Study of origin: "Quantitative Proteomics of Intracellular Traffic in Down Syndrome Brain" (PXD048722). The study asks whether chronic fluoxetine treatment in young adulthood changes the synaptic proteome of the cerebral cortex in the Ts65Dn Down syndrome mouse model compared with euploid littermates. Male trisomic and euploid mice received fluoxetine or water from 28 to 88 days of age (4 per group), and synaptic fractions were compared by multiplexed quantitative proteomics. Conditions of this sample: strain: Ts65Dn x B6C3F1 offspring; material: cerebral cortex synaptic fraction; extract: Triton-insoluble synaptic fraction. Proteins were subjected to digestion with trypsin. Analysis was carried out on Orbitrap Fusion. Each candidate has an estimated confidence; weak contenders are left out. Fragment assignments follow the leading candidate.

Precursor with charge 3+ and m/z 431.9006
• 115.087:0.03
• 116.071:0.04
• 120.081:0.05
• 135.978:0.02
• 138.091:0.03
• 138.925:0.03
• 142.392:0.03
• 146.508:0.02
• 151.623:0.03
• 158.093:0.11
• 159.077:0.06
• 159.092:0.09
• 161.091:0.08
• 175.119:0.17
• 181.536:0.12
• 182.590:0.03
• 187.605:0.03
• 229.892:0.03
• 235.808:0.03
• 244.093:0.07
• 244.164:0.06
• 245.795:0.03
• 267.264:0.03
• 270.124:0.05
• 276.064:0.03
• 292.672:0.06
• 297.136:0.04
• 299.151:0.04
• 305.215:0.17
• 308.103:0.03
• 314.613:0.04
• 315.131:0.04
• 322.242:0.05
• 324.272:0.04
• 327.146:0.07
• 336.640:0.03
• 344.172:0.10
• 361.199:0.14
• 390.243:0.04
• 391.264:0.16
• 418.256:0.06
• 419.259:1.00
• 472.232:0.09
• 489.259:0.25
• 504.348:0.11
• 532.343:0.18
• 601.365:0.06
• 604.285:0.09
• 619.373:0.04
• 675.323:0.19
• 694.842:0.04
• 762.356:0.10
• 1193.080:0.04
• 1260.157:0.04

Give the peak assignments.
158.093 is y1-NH3, 159.077 is int(SA), 159.092 is Imm-W, 175.119 is y1, 244.093 is int(DQ), 305.215 is tag ion, 315.131 is int(ADQ), 344.172 is y2-NH3, 361.199 is y2, 391.264 is a1, 419.259 is b1, 472.232 is y3-NH3, 489.259 is y3, 504.348 is a2, 532.343 is b2, 601.365 is b3-H2O, 604.285 is y4, 619.373 is b3, 675.323 is y5, 762.356 is y6

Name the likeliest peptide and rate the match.
(+304.21)-NLSADQWR, probability 99%

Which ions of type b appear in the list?
b1, b2 and b3.

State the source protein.
Nck-associated protein 1 (Nckap1, P28660), residues 218 to 225.

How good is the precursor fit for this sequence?
The theoretical value, m/z 431.9005, yields a relative error of +0.1 ppm.

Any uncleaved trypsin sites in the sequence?
No missed cleavages.